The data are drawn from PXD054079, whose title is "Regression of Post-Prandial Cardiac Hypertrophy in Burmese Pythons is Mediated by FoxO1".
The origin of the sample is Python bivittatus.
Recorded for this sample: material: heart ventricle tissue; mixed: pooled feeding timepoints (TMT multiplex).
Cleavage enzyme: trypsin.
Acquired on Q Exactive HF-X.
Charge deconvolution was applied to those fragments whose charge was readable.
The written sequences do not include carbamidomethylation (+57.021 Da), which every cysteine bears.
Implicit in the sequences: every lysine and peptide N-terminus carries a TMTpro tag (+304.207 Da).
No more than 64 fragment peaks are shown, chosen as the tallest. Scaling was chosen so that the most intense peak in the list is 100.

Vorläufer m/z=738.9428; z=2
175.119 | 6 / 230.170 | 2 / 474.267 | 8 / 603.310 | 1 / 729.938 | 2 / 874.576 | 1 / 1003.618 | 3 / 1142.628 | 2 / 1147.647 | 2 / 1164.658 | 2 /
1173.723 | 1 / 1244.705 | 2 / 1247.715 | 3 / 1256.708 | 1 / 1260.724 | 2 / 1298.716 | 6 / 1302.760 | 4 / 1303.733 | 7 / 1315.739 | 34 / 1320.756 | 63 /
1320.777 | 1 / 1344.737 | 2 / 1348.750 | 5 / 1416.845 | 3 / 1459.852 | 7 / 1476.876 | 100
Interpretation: KHEGLER
Match probability: 0.90
Mods: only the fixed ones
Elemental formula: C52[13C]14H111N15[15N]4O18
Mass error: +0.3 ppm
Matched intensity: 47%
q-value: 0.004
From protein: Spectrin alpha chain, non-erythrocytic 1 (SPTAN1, A0A9F2WB58)
Protein positions: 308-314
Precursor neutral mass: 1475.871 Da
Order not shown by the fragments: K1-H2, G4-L5
Fragment matches: 175.119 (y(1)) | 474.267 (y(4)) | 603.310 (y(5)) | 729.938 (precursor-H2O^2) | 874.576 (b(2)) | 1003.618 (b(3)) | 1173.723 (b(5)) | 1302.760 (b(6)) | 1476.876 (precursor)